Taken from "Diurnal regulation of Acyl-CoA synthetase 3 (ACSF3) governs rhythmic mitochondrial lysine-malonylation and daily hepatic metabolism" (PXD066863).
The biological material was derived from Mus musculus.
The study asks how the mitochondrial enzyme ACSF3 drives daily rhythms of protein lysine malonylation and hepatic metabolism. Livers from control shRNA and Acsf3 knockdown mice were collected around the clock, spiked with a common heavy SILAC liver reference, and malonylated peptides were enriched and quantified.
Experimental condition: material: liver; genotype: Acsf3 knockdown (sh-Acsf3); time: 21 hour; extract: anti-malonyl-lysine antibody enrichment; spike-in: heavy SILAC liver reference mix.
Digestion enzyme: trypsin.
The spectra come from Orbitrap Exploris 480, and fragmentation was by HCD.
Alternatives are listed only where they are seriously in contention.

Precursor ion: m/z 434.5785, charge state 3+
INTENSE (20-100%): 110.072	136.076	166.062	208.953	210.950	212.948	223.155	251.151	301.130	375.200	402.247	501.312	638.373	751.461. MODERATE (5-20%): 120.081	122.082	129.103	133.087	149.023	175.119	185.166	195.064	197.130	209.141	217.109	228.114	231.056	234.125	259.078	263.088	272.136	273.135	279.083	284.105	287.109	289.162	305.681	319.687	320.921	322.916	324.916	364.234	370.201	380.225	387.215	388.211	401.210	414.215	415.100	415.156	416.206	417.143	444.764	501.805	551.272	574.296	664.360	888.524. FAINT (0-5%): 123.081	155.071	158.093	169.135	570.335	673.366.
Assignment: YHLHIHVLGGR
Confidence: 0.50
Also possible: YHIHLHVLGGR, 0.50
Mass alone cannot separate the I and L versions.
Precursor neutral mass: 1300.714 Da
Assignments under the best match: 175.119 = y1; 289.162 = y3; 402.247 = y4; 501.312 = y5; 638.373 = y6; 319.687 = y6++; 751.461 = y7; 888.524 = y8; 444.764 = y8++; 380.225 = y10+++; 301.130 = b2; 414.215 = b3; 551.272 = b4; 664.360 = b5; 401.210 = b6++; 158.093 = y1-NH3; 272.136 = y3-NH3; 273.135 = a2; 223.155 = int(HL-CO); 251.151 = int(HL); 364.234 = int(LHI); 388.211 = int(HLH); 110.072 = imm. H; 136.076 = imm. Y